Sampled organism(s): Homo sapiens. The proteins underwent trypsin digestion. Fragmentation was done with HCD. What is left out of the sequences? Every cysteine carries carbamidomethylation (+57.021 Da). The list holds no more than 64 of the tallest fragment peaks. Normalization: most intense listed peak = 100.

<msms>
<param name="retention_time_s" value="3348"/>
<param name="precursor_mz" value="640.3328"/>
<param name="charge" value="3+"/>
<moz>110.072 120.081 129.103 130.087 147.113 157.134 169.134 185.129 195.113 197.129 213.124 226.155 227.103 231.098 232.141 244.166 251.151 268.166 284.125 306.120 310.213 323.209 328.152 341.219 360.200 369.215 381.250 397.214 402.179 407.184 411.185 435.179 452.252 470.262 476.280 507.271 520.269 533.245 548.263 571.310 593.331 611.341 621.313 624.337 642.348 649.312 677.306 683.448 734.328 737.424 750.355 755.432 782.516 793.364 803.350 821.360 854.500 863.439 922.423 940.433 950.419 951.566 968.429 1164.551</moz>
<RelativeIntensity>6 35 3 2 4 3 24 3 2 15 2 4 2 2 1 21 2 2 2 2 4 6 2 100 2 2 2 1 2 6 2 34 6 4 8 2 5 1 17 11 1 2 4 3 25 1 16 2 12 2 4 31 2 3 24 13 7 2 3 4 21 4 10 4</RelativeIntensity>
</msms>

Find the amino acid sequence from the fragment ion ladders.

The precursor's neutral mass is 1917.977 Da, given m/z 640.3328 and charge 3+.

The y series goes from the C-terminus, and its starting value is water plus a proton (19.018):
y1 147.113: +128.095 = K
y2 244.166: +97.053 = P
y3 341.219: +97.053 = P
y4 470.262: +129.043 = E
y5 571.310: +101.048 = T
y6 642.348: +71.038 = A
y7 755.432: +113.084 = L/I
y8 854.500: +99.068 = V
Gap between the last y ion and the whole peptide (MH+): 1064.48 = an unread stretch

The b series goes from the N-terminus, and its starting value is a proton (1.007):
b(n) 435.179: +434.172 = an unread stretch
b(n) 548.263: +113.084 = L/I
b(n) 677.306: +129.043 = E
b(n) 734.328: +57.022 = G
b(n) 821.360: +87.032 = S
b(n) 968.429: +147.069 = F
b(n) 1164.551: +196.122 = a gap that fits P + V (order open)

Between the cleavages of b 968.429 and y 854.500, by the precursor mass: 97.06 = P

These steps get as far as <434.172>LEGSFPVLATEPPK, leaving the gaps open. Any L could be I.

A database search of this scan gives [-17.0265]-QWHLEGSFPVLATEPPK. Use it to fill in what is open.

434.172 Da is [-17.0265]-QWH, whose residues add up to 434.170.
Its calculated mass is 1917.962 Da, and the precursor gives 1917.977.

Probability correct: 0.99
Ion assignments: y(3) (341.219); imm. F (120.081); b(3) (435.179); y(7) (755.432); y(6) (642.348); int. PV-28 (169.134); b(7)-18 (803.350); b(8)-18 (950.419); y(2) (244.166); b(4) (548.263); b(5) (677.306); int. PV (197.129); b(7) (821.360); b(6) (734.328); y(5) (571.310); b(8) (968.429); y(9)^2+ (476.280); y(8) (854.500); a(3) (407.184); y(3)-18 (323.209); imm. H (110.072); y(4)-18 (452.252); a(4) (520.269); y(1) (147.113); int. PVL (310.213); b(10) (1164.551); y(2)-18 (226.155); a(8) (940.433); y(4) (470.262); int. LA (185.129); y(1)-18 (129.103); a(7) (793.364); y(6)-18 (624.337); int. LA-28 (157.134); b(7)-18^2+ (402.179); y(7)-18 (737.424); y(7)-18^2+ (369.215); int. PVLATE (611.341); int. TE (231.098); int. EP (227.103); int. PP (195.113); int. PVLA (381.250); int. HL (251.151); int. TEP (328.152); b(7)^2+ (411.185); y(1)-17 (130.087); a(5) (649.312); y(11)^2+ (593.331); b(9)^2+ (533.245)